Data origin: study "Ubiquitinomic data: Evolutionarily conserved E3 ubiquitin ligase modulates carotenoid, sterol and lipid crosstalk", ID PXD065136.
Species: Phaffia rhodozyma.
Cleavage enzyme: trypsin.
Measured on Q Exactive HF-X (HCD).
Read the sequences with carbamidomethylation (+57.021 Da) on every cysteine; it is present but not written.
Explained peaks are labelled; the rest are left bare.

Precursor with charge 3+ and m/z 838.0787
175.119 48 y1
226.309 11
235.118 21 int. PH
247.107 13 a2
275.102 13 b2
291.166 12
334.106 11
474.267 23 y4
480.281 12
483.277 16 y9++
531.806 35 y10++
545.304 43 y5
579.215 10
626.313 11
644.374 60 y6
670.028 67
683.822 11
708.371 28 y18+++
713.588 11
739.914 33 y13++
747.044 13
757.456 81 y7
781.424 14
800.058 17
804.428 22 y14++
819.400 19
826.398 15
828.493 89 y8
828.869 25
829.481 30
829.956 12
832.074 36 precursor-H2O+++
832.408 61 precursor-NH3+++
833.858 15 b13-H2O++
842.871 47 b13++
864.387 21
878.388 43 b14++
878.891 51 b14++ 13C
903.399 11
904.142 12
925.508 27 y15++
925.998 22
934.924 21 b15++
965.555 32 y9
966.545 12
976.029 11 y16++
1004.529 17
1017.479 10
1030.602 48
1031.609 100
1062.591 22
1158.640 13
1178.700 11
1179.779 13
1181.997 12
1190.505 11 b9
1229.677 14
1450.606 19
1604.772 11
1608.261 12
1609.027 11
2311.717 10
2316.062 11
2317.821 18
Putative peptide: [Gln->pyro-Glu]-QYDDGTK[GG]ERPYPHAIVAGIER
Certainty: firm
Intensity explained: 55%
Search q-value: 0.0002
Species: Phaffia rhodozyma
Observed mass: 2511.214 Da
Order taken from the database: Q1-Y2, D4-G5, P10-Y11, G18-E20